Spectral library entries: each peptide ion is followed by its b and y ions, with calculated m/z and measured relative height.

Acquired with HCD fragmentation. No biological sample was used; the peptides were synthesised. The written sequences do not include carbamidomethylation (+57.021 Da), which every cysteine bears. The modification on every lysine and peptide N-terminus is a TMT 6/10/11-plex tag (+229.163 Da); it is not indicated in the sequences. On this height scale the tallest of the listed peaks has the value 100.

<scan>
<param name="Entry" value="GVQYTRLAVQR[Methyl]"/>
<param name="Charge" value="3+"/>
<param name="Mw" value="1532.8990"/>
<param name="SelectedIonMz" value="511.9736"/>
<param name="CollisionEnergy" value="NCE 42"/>
<mz_values>189.13 287.19 317.19 378.75 386.26 416.26 429.27 467.77 487.30 510.80 514.32 524.31 559.83 574.83 600.38 609.36 624.36 673.39 677.38 778.43</mz_values>
<intensity_values>100 20 15 5 56 21 5 24 58 11 82 14 44 8 46 18 6 14 24 11</intensity_values>
<label>"y1" "b1" "y2" "y6 2+" "b2" "y3" "y7 2+" "b6 2+" "y4" "y8 2+" "b3" "b7 2+" "b8 2+" "y9 2+" "y5" "b9 2+" "y10 2+" "b10 2+" "b4" "b5"</label>
</scan>

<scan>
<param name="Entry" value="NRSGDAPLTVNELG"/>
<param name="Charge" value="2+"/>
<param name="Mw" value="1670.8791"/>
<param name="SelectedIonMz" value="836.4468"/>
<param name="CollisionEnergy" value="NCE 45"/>
<mz_values>189.12 344.21 464.25 500.31 520.79 571.31 620.85 644.37 677.87 759.39 830.43 927.48 1040.57 1141.62</mz_values>
<intensity_values>5 37 91 9 39 25 2 6 5 100 25 3 6 3</intensity_values>
<label>"y2" "b1" "b7 2+" "b2" "b8 2+" "b9 2+" "b10 2+" "b4" "b11 2+" "b5" "b6" "b7" "b8" "b9"</label>
</scan>

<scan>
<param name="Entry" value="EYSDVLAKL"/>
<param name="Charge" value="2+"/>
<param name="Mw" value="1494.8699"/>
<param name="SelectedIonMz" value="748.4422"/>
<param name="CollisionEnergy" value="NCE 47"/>
<mz_values>359.21 489.36 522.28 560.40 609.31 673.48 724.34 772.55 823.40 887.58 936.49 974.61 1007.52 1137.67</mz_values>
<intensity_values>60 15 14 18 9 7 100 4 22 1 10 1 3 1</intensity_values>
<label>"b1" "y2" "b2" "y3" "b3" "y4" "b4" "y5" "b5" "y6" "b6" "y7" "b7" "y8"</label>
</scan>

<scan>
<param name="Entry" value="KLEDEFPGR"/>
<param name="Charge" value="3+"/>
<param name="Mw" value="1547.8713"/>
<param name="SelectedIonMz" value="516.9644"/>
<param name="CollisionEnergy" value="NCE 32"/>
<mz_values>175.12 232.14 294.22 329.19 350.76 415.28 472.79 476.26 537.32 587.43 605.30 610.85 659.38 687.89 720.33 849.37 944.58 962.46 1073.62 1220.69</mz_values>
<intensity_values>28 1 14 14 9 25 100 29 87 1 52 79 5 43 14 9 1 9 2 3</intensity_values>
<label>"y1" "y2" "b1 2+" "y3" "b2 2+" "b3 2+" "b4 2+" "y4" "b5 2+" "b1" "y5" "b6 2+" "b7 2+" "b8 2+" "y6" "y7" "b4" "y8" "b5" "b6"</label>
</scan>

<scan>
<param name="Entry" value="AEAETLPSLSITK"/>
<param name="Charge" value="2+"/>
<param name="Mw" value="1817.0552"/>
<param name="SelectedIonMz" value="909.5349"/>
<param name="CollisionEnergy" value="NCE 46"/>
<mz_values>301.21 376.28 430.25 477.32 501.29 590.41 630.33 677.44 731.38 790.52 844.46 877.56 941.51 974.61 1028.55</mz_values>
<intensity_values>46 28 87 29 48 7 100 9 55 3 15 3 1 7 2</intensity_values>
<label>"b1" "y1" "b2" "y2" "b3" "y3" "b4" "y4" "b5" "y5" "b6" "y6" "b7" "y7" "b8"</label>
</scan>

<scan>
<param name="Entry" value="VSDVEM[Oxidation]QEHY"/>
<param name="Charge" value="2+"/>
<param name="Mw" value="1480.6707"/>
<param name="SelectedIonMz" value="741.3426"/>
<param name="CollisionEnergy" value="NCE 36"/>
<mz_values>182.08 319.14 329.24 416.27 448.18 531.30 576.24 630.37 650.81 723.28 759.41 906.44 951.39 1034.50 1153.45 1163.55</mz_values>
<intensity_values>2 57 16 6 6 69 2 46 8 2 100 17 2 11 2 18</intensity_values>
<label>"y1" "y2" "b1" "b2" "y3" "b3" "y4" "b4" "b9 2+" "y5" "b5" "b6" "y7" "b7" "y9" "b8"</label>
</scan>

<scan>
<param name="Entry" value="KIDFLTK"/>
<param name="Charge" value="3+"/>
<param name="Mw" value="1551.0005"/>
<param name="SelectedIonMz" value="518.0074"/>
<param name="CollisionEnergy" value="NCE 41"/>
<mz_values>294.22 350.76 376.28 408.27 477.32 481.81 538.35 587.43 588.87 590.41 700.51 737.48 815.54 852.50 962.61 965.59 1075.69</mz_values>
<intensity_values>14 4 17 100 28 14 9 7 3 13 1 25 13 10 5 8 3</intensity_values>
<label>"b1 2+" "b2 2+" "y1" "b3 2+" "y2" "b4 2+" "b5 2+" "b1" "b6 2+" "y3" "b2" "y4" "b3" "y5" "b4" "y6" "b5"</label>
</scan>